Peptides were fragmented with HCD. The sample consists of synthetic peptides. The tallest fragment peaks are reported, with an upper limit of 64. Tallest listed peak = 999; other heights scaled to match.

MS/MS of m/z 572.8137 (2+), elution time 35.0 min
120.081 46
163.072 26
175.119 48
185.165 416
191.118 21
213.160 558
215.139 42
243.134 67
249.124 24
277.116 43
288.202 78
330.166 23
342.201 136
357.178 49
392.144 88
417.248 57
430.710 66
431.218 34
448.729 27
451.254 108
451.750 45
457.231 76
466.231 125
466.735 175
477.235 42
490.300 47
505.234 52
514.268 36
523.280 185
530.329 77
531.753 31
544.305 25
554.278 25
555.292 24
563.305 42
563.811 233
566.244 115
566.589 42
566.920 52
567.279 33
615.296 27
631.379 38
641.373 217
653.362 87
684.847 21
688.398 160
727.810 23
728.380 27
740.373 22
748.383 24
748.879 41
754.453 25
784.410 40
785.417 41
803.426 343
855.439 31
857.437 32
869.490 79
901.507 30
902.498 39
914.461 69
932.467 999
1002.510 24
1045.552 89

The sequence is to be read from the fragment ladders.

The precursor sits at m/z 572.8137 with charge 2+, so the neutral mass is 1143.613 Da.

From the C-terminus, the y series, with water plus one proton (19.018) as its origin:
y1 175.119: +156.101 = R
y2 288.202: +113.083 = L/I
y3 417.248: +129.046 = E
y4 530.329: +113.081 = L/I
y5 631.379: +101.050 = T
y6 688.398: +57.019 = G
y7 803.426: +115.028 = D
y8 932.467: +129.041 = E
y9 1045.552: +113.085 = L/I
Subtract the last y ion from the whole peptide (MH+): 99.07 = V

Starting from a proton (1.007), the b series reads from the N-terminus:
b2 213.160: +212.153 = possibly L/I + V (order not shown)
b3 342.201: +129.041 = E
b4 457.231: +115.030 = D
b6 615.296: +158.065 = possibly A + S, or G + T (order not shown)
b7 728.380: +113.084 = L/I
From the last b ion to the whole peptide (MH+ - H2O): 398.23 = residues not identified by this step

Record: peptide VLEDGTLEIR, matched; mass 1143.614 Da, calculated. The ladders do not distinguish L from I.

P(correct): 99%
Marked peaks: 932.467 -> y8, 213.160 -> b2, 185.165 -> a2, 803.426 -> y7, 563.811 -> precursor-18(2+), 523.280 -> y9(2+), 466.735 -> y8(2+), 688.398 -> y6, 342.201 -> b3, 1045.552 -> y9, 288.202 -> y2, 530.329 -> y4, 457.231 -> b4, 914.461 -> y8-18, 243.134 -> internal LE, 417.248 -> y3, 175.119 -> y1, 215.139 -> internal TL, 785.417 -> y7-18, 631.379 -> y5, 514.268 -> y9-18(2+), 615.296 -> b6, 728.380 -> b7